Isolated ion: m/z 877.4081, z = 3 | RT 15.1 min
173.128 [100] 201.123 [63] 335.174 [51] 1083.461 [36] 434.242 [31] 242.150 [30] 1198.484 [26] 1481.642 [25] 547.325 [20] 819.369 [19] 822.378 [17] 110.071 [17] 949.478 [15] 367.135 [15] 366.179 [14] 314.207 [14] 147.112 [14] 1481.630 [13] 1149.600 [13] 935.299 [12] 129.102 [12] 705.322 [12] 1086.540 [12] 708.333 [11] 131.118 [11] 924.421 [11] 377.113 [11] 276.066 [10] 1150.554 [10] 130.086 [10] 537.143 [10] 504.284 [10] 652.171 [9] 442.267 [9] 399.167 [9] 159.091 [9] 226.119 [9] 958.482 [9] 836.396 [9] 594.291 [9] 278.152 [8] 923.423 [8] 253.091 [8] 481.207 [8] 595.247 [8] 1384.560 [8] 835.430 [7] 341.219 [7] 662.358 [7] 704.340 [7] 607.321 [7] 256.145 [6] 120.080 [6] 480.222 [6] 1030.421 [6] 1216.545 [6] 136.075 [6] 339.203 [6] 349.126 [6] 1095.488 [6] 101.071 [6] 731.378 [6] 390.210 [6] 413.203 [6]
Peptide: SLIQIDLHDNPWDC[+57.0215]TC[+57.0215]DIVGMK (0.99)
Modifications: carbamidomethylation on C14 and carbamidomethylation on C16
Precursor error: +1.9 ppm
Share of listed intensity explained: 65%
Cleavages seen: 15 of 21
Residues the ladder does not order: S1-L2, I5-N10
Peak assignments: y1 (147.11) | y2 (278.15) | y3 (335.17) | y4 (434.24) | y5 (547.33) | y6 (662.36) | y7 (822.38) | y8 (923.42) | y9 (1083.46) | y10 (1198.48) | y11 (1384.56) | y12 (1481.63) | b2 (201.12) | b3 (314.21) | b4 (442.27) | y1-H2O (129.10) | y1-NH3 (130.09) | a2 (173.13) | int. IQ (242.15) | int. HD (253.09) | int. DC[+57.0215] (276.07) | int. DLH (366.18) | int. HDN (367.14) | int. DC[+57.0215]T (377.11) | int. PWD (399.17) | int. LHDN (480.22) | int. DC[+57.0215]TC[+57.0215] (537.14) | Imm-Q (101.07) | Imm-H (110.07) | Imm-W (159.09)

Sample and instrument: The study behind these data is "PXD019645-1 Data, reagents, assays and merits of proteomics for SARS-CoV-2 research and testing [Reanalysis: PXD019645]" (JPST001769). Cell line proteomes, likely fractionated for deep coverage and in part stable isotope labelled; LC-MS/MS on Orbitrap Fusion Lumos; reprocessed with MaxQuant. Digestion enzyme: trypsin. These spectra were measured on Orbitrap Fusion Lumos.